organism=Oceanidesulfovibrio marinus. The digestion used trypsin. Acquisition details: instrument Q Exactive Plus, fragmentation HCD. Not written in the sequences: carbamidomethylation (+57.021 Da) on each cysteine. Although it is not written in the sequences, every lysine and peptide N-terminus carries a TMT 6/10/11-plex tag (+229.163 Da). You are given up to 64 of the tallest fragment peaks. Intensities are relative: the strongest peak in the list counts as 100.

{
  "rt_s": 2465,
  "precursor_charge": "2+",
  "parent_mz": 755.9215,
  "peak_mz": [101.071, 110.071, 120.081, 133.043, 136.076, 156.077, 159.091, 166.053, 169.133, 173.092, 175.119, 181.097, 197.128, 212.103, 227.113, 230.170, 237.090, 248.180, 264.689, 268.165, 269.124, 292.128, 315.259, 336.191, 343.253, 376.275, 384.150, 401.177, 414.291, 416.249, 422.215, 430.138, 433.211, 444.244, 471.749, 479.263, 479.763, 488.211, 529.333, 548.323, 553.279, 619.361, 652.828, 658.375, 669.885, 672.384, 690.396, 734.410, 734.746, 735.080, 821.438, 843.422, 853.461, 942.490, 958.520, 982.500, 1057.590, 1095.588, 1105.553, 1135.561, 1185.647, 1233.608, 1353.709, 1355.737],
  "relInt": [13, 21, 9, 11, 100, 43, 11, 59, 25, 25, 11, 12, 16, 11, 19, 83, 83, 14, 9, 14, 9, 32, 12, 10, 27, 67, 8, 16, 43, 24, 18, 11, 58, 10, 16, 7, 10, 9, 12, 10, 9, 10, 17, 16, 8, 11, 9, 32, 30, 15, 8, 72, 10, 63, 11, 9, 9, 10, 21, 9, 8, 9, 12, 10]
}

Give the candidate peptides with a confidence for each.
WLEYAAGDK
How sure: 99%

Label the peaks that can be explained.
y(1) 376.275, y(3) 548.323, y(4) 619.361, y(5) 690.396, y(6) 853.461, y(7) 982.500, y(8) 1095.588, b(1) 416.249, b(2) 529.333, b(3) 658.375, b(4) 821.438, b(8) 1135.561, y(5)-H2O 672.384, imm. Y 136.076, imm. W 159.091, cleaved tag 230.170

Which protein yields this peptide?
4-diphosphocytidyl-2-C-methyl-D-erythritol kinase (ispE, A0ABX6NDJ1), residues 120 to 128.

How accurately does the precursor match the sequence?
Using the theoretical m/z of 755.9189, one obtains an error of +3.4 ppm.

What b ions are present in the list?
b1, b2, b3, b4 and b8.